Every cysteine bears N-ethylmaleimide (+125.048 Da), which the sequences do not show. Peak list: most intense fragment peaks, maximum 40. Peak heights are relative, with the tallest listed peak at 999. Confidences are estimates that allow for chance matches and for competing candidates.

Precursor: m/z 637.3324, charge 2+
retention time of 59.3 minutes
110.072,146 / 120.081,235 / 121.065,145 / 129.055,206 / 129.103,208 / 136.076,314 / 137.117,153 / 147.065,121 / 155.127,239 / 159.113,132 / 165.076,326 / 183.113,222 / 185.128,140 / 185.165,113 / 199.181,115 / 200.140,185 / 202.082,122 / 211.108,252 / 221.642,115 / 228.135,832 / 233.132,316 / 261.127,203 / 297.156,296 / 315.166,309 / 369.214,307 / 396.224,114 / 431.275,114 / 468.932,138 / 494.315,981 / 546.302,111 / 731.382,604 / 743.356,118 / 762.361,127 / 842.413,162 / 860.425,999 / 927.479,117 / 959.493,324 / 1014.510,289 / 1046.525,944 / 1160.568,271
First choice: INSVEGQDYLK(+8) (prob. 0.99)
Modifications: a heavy SILAC label on K11
Cleavages seen: 8 of 10
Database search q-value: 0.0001
Taxon: Drosophila melanogaster
Measured neutral mass: 1272.650 Da
Interpreted peaks: 155.127 -> y1 +K(+8); 431.275 -> y3 +YL; 546.302 -> y4 +D; 731.382 -> y6 +GQ; 860.425 -> y7 +E; 959.493 -> y8 +V; 1046.525 -> y9 +S; 1160.568 -> y10 +N; 228.135 -> b2 +IN; 315.166 -> b3 +S; 137.117 -> y1-H2O; 842.413 -> y7-H2O; 211.108 -> b2-NH3; 297.156 -> b3-H2O; 396.224 -> b4-H2O; 200.140 -> a2; 202.082 -> int(NS); 136.076 -> immonium Y

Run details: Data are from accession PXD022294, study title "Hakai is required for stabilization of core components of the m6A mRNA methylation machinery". Sample from Drosophila melanogaster. Sample conditions: strain: S2R+; material: cells; silac mix: Hakai knockdown (heavy) vs lacZ control knockdown (light), forward. Digestion was done with trypsin. The instrument was Q Exactive Plus, and the fragmentation method was HCD.